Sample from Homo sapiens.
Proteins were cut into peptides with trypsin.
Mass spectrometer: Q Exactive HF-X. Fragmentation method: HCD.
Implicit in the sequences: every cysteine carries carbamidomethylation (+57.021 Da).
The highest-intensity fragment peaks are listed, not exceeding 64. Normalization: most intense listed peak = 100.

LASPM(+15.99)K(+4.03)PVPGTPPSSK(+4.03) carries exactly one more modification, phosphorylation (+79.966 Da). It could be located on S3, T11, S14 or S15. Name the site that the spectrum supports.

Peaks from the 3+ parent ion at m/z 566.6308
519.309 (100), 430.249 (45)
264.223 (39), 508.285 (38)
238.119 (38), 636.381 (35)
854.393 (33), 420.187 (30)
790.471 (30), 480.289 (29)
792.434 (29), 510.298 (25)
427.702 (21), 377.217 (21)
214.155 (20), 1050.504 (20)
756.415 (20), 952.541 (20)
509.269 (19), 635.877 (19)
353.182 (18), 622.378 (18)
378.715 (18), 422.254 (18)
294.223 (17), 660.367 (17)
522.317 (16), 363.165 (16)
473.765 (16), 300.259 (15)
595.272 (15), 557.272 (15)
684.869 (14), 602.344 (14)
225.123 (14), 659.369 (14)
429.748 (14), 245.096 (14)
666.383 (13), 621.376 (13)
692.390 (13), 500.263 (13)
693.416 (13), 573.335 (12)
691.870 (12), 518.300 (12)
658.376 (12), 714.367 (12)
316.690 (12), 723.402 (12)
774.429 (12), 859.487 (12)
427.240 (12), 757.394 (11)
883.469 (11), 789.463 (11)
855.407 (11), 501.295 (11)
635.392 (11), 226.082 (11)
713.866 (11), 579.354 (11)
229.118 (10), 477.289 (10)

The peptide is LASPM(+15.99)K(+4.03)PVPGT(+79.97)PPSSK(+4.03); the site is T11. A fit to y4 at 422.254 and y5 at 519.309 is obtained with T11 and not with S14. y4 at 422.254 and y5 at 519.309 can be explained by T11 but not by S15. y8²⁺ at 427.702, y8 at 854.393 and y10 at 1050.504 will fit T11 but will not fit S3.

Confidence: 0.99
Fragment assignments: internal PM(+15.99)K(+4.03) (377.217); y8-H3PO4²⁺ (378.715); y4 (422.254); y8²⁺ (427.702); y5-H2O (501.295); y5 (519.309); internal PM(+15.99)K(+4.03)PV (573.335); y6-H3PO4 (602.344); y7-H3PO4 (659.369); y13²⁺ (713.866); y13²⁺+i (714.367); y8-H3PO4 (756.415); y14²⁺ (757.394); y8 (854.393); y10-H3PO4 (952.541); y10 (1050.504)